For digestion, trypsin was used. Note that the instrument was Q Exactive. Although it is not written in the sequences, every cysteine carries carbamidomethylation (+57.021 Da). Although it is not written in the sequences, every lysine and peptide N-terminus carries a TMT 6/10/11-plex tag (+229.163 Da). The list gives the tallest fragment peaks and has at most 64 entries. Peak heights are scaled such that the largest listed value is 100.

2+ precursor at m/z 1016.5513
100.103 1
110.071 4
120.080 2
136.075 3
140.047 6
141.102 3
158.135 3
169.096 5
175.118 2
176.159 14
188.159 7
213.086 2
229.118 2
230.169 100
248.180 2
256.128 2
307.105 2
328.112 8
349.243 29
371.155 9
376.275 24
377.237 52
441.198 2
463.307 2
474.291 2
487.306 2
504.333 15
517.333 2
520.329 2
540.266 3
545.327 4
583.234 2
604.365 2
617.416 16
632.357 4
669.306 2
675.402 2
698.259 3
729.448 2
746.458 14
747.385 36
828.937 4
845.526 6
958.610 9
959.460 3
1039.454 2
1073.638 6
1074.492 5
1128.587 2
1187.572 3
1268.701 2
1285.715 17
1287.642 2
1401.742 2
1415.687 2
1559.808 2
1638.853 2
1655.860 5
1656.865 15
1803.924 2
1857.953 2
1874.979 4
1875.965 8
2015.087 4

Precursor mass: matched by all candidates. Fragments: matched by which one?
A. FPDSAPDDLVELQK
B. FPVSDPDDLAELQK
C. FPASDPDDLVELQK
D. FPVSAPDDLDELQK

Candidate C. Matches among the b and y ions: 16 for A, 8 for B, 18 for C and 8 for D.

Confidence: very high, 99%
Fragment annotation: 376.275 = y1 | 504.333 = y2 | 617.416 = y3 | 746.458 = y4 | 845.526 = y5 | 958.610 = y6 | 1073.638 = y7 | 1285.715 = y9 | 1655.860 = y13 | 377.237 = b1 | 474.291 = b2 | 545.327 = b3 | 632.357 = b4 | 747.385 = b5 | 959.460 = b7 | 1074.492 = b8 | 1187.572 = b9 | 1415.687 = b11 | 487.306 = y2-NH3 | 349.243 = a1 | 517.333 = a3 | 604.365 = a4 | 141.102 = int. PA-CO | 169.096 = int. PA | 213.086 = int. DP | 229.118 = int. DL | 256.128 = int. PAS | 328.112 = int. DPD | 371.155 = int. PASD | 441.198 = int. PDDL | 540.266 = int. PDDLV | 583.234 = int. PASDPD | 669.306 = int. PDDLVE | 120.080 = imm F | 230.169 = tag ion